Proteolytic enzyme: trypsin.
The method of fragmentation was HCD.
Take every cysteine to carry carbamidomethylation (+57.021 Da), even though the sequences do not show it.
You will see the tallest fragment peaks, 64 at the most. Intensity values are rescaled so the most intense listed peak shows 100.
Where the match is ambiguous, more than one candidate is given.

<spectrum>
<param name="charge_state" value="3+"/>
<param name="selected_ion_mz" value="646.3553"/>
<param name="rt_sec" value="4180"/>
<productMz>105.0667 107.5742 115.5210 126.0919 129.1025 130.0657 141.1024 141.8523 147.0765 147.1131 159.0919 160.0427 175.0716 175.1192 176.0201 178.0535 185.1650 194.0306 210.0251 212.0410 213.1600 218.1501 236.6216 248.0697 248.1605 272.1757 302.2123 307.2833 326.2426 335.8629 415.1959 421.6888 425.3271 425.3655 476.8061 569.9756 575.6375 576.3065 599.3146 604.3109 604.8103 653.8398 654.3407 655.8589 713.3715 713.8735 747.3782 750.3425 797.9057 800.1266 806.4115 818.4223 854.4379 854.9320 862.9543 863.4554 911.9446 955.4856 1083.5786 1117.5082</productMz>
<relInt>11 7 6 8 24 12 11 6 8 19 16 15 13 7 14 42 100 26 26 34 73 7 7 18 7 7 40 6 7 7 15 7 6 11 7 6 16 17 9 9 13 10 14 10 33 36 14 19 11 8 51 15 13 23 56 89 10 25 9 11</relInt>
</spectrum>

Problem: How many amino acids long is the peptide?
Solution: 17 residues long.

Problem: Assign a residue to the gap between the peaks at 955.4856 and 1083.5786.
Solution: For a gap of 128.0930, the match is lysine (K), with residue mass 128.0950.

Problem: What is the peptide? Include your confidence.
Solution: LVLWDINKHGLEETAAK
Confidence in the match: secure
Other possibilities: none close

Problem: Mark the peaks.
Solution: y1-H2O at 129.1025; y1 at 147.1131; Imm-W at 159.0919; a2 at 185.1650; b2 at 213.1600; y2 at 218.1501; b3 at 326.2426; LWD internal at 415.1959; y15+++ at 575.6375; y11++ at 599.3146; y12++ at 655.8589; y13++ at 713.3715; y13++ isotope at 713.8735; y14++ at 806.4115; y8 at 818.4223; y15-NH3++ at 854.4379; y15-NH3++ isotope at 854.9320; y15++ at 862.9543; y15++ isotope at 863.4554; y9 at 955.4856; y10 at 1083.5786